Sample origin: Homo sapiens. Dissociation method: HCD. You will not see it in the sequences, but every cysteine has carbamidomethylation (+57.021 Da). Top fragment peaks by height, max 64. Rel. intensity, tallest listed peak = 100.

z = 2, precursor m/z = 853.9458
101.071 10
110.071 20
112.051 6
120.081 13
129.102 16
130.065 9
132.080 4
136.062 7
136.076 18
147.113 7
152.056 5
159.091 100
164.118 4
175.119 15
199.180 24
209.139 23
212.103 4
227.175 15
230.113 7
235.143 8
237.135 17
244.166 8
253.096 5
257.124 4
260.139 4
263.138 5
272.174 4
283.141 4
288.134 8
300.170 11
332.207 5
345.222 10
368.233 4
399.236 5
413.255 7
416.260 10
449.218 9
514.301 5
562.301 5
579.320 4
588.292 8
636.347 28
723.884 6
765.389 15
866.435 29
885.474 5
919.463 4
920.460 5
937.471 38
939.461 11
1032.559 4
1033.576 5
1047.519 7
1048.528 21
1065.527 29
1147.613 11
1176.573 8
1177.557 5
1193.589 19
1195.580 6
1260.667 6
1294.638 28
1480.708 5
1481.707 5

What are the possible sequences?
LLWTQQATEGYAGIR (firm, 99%)

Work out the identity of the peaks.
101.07 (imm. Q) | 136.08 (imm. Y) | 159.09 (imm. W) | 175.12 (y1) | 199.18 (a2) | 212.10 (int TQ-18) | 227.18 (b2) | 230.11 (int TQ) | 257.12 (int QQ) | 260.14 (int WT-28) | 272.17 (int LW-28) | 288.13 (int WT) | 300.17 (int LW) | 345.22 (y3) | 399.24 (y4-17) | 413.26 (b3) | 416.26 (y4) | 514.30 (b4) | 562.30 (y5-17) | 579.32 (y5) | 588.29 (y11-18(2+)) | 636.35 (y6) | 765.39 (y7) | 866.44 (y8) | 919.46 (y9-18) | 920.46 (y9-18 isotope) | 937.47 (y9) | 1047.52 (y10-18) | 1065.53 (y10) | 1176.57 (y11-17) | 1193.59 (y11) | 1294.64 (y12) | 1480.71 (y13) | 1481.71 (y13 isotope)

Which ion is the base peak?
What appears at m/z 159.091 is imm. W, namely the immonium ion of tryptophan.

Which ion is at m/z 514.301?
The m/z 514.301 peak is b4, meaning the first 4 residues (LLWT), charge 1+.

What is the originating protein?
Dystonin (DST, Q03001), residues 158 to 172.

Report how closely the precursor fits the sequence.
The theoretical value, m/z 853.9467, yields a relative error of -1.0 ppm.